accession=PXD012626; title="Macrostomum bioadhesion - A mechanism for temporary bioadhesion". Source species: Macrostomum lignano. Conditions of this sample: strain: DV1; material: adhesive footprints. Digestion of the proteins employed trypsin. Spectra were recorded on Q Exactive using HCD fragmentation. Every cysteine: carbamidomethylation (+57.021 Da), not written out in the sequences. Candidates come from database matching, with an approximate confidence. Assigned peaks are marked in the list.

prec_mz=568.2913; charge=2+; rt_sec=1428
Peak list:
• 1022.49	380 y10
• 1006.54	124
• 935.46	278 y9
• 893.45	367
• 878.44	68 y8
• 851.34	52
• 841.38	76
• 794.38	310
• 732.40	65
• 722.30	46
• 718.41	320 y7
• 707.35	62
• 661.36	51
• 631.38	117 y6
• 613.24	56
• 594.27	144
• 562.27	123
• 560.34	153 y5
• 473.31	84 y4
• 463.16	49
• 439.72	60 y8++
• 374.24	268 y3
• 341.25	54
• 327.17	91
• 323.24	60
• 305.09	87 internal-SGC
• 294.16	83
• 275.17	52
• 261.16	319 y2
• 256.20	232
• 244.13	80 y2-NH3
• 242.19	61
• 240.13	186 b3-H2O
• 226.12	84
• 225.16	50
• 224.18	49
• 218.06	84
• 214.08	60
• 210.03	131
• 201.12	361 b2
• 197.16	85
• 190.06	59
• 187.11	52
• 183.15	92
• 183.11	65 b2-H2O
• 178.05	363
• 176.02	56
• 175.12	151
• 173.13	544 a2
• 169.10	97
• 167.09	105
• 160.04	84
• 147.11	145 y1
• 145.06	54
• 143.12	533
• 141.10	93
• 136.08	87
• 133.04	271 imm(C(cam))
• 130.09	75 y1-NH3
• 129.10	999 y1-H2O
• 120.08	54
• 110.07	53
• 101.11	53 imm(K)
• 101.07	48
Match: ISGCSASVLNK
Match confidence: very strong
PTMs: only the fixed ones | Theoretical neutral mass: 1134.5703 Da | Intensity explained: 51% | Bonds covered: 10 of 10 | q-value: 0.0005 | Order not shown by the fragments: none